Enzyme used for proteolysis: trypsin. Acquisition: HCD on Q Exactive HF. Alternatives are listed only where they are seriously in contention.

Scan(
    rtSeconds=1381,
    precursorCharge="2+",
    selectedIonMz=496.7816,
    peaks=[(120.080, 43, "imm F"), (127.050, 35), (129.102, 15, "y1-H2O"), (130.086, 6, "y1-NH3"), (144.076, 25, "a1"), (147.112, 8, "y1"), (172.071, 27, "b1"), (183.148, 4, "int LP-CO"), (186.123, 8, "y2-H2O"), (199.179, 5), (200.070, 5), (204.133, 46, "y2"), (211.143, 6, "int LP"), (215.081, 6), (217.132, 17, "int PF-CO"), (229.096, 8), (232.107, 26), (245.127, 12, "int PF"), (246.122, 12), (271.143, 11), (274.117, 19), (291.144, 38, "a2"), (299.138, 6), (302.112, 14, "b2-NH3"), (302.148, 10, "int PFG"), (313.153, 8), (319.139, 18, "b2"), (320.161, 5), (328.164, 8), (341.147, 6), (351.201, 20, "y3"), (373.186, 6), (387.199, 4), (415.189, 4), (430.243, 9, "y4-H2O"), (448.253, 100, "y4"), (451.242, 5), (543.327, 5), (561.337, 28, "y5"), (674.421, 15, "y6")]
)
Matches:
#1 (+57.02)-NFLLPFGK: 0.85
Molecular formula: C49H73N11O11; Calculated monoisotopic mass: 991.5491 Da; Share of listed intensity explained: 72%; Backbone bonds with an ion: 7 of 7; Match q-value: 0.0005; Observed mass: 991.549 Da; Order not shown by the fragments: none